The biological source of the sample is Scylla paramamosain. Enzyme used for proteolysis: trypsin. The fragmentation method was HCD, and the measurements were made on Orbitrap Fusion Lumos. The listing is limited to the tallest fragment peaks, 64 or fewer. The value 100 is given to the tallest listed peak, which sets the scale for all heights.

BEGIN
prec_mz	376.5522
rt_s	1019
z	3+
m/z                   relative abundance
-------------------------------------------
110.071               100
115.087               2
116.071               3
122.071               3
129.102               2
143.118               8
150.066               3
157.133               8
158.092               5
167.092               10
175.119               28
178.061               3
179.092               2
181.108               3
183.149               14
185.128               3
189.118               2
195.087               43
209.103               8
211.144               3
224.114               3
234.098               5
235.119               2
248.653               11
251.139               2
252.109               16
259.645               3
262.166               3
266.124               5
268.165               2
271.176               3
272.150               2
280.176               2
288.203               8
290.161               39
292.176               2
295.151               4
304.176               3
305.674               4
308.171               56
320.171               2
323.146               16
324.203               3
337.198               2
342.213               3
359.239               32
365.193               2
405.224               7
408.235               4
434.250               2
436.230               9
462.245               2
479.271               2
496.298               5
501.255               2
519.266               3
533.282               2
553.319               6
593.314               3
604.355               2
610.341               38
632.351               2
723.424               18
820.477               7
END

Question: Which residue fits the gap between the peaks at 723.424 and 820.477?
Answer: Observed difference: 97.053. Matching residue: proline (P). Residue mass: 97.053.

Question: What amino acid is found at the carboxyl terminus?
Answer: R, that is, arginine.

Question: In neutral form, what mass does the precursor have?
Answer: Neutral mass = 3 × (m/z − 1.00728) = 1126.635 Da.

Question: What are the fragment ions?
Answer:
- y1 +R, 175.119
- y2 +I, 288.203
- y3 +A, 359.239
- y4 +H, 496.298
- y4++, 248.653
- y5 +G, 553.319
- y6 +G, 610.341
- y6++, 305.674
- y7 +L, 723.424
- y8 +P, 820.477
- b2 +HG, 195.087
- b3 +L, 308.171
- b4 +P, 405.224
- b7 +LGG, 632.351
- y1-NH3, 158.092
- y2-NH3, 271.176
- y3-NH3, 342.213
- y4-NH3, 479.271
- y6-NH3, 593.314
- b3-H2O, 290.161
- a2, 167.092
- a3, 280.176
- a7, 604.355
- AI-CO internal, 157.133
- HA-CO internal, 181.108
- LP-CO internal, 183.149
- AI internal, 185.128
- HA internal, 209.103
- LP internal, 211.144
- GGH internal, 252.109
- GHA internal, 266.124
- GLP internal, 268.165
- GGHA internal, 323.146
- LGGH internal, 365.193
- PLGGH internal, 462.245
- PLGGHA internal, 533.282
- immonium H, 110.071

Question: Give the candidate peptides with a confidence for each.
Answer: HGLPLGGHAIR [99%]

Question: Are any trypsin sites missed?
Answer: No site was missed.